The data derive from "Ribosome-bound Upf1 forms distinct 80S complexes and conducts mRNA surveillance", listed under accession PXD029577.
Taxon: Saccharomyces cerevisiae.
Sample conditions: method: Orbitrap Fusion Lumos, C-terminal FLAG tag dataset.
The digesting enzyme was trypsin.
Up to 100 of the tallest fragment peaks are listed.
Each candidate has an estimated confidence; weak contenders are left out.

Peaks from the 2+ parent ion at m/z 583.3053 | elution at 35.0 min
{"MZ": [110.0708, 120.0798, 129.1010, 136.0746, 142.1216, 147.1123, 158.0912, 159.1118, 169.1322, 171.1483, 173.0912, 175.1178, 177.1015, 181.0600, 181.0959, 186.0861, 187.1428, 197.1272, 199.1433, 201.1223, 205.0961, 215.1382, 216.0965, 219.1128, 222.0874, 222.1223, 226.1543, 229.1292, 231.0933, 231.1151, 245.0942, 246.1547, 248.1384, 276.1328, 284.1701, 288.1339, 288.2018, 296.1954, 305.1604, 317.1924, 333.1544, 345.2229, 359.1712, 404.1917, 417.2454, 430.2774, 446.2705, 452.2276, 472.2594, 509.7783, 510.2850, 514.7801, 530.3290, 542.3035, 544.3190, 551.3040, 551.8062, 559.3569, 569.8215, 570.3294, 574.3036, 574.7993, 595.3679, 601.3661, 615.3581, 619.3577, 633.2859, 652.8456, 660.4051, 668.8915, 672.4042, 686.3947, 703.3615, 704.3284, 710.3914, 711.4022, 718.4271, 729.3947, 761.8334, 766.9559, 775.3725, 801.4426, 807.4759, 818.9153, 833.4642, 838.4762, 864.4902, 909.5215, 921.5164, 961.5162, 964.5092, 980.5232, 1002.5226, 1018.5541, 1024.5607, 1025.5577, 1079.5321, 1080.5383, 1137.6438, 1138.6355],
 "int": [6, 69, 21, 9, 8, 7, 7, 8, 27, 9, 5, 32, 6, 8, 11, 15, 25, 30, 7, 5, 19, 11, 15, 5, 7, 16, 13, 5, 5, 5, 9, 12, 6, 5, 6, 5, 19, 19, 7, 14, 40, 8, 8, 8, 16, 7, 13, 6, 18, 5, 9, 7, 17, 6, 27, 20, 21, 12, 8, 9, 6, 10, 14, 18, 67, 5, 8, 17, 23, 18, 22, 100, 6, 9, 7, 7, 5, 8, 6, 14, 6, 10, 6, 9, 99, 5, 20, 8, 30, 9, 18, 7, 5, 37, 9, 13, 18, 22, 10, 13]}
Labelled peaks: y1 (175.1178), y2 (246.1547), y3 (317.1924), y4 (430.2774), y5 (544.3190), y6 (615.3581), y7 (686.3947), y8 (833.4642), y9 (961.5162), y10 (1018.5541), y10²⁺ (509.7783), b2 (205.0961), b3 (333.1544), y1-NH3 (158.0912), y2-NH3 (229.1292), a2 (177.1015), a3 (305.1604), precursor-H2O²⁺ (574.3036), precursor-NH3²⁺ (574.7993), internal-GQFA (404.1917), imm F (120.0798)
Hits:
#1 FGQFAANLAAR (prob. 90%)
Modified residues: none | Calculated mass: 1164.6040 Da | Explained intensity: 39% | Bond coverage: 10 of 10 | From protein: Alanine/arginine aminopeptidase (AAP1, P37898) | Neutral mass: 1164.596 Da | Residues the ladder does not order: none